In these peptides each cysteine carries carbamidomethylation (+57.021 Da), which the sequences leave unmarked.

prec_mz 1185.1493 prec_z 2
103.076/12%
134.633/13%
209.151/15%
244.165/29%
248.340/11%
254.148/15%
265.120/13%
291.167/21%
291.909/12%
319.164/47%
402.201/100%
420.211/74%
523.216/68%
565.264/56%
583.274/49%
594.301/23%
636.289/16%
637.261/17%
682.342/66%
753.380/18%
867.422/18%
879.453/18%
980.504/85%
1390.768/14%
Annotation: y2+ at 244.165, a2+ at 291.167, b2+ at 319.164, b3-H2O+ at 402.201, b3+ at 420.211, int. PYFD at 523.216, b4-H2O+ at 565.264, b4+ at 583.274, b5+ at 682.342, b6+ at 753.380, b7+ at 867.422, y7+ at 879.453, b8+ at 980.504
Putative peptide: (+42.01)-IYTYVANILIAVNPYFDIPK
Estimated probability: 40%
Measured neutral mass: 2368.284 Da

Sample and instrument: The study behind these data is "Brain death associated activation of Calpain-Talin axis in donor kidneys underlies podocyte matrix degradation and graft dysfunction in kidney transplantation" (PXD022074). The sample analysed here came from Homo sapiens. Recorded for this sample: run type: fraction series; material: kidney cortex biopsy, pooled; fraction: gel slice 06. The proteins underwent trypsin digestion. Spectra from Q Exactive HF.